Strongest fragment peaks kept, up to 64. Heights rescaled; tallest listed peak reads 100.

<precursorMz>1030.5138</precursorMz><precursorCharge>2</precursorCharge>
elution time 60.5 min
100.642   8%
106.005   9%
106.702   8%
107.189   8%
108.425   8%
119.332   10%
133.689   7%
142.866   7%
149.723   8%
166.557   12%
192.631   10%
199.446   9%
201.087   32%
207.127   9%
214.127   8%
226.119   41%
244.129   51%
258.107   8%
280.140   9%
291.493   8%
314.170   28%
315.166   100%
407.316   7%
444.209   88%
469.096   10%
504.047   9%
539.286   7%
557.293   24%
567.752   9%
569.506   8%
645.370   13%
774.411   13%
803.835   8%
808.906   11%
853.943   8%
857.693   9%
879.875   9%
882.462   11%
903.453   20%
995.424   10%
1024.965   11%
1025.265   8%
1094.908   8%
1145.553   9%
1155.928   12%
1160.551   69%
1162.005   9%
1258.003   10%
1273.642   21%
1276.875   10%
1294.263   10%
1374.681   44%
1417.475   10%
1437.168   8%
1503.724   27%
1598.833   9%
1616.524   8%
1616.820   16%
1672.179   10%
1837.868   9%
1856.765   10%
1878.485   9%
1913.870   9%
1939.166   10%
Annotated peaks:
ion	m/z
y6	645.370
y7 +E	774.411
y8 +E	903.453
y10 +EQ	1160.551
y11 +I	1273.642
y12 +T	1374.681
y13 +E	1503.724
y14 +L	1616.820
y14²⁺	808.906
b2 +[Carbamyl]-SL	244.129
b3 +A	315.166
b4 +E	444.209
b5 +L	557.293
b2-H2O	226.119
b5-H2O	539.286
b8-H2O	882.462
internal AE	201.087
internal EQ	258.107
internal LAE	314.170
First choice: [Carbamyl]-SLAELETIEQEEASSRPK
Confidence: 99%
Molecular formula: C85H142N24O35; Organism: Homo sapiens; Neutral mass: 2059.013 Da; Residues whose order the peaks leave open: S1-L2, E9-Q10, A13-K18

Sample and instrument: The sample derives from Homo sapiens. Sample conditions: clinical group: histologically normal; time: adult; material: kidney; extract: basic reversed-phase peptide fractionation; method: basic reversed-phase fractionation, LTQ Orbitrap Velos; fraction: 11. Fragment ions were generated by HCD.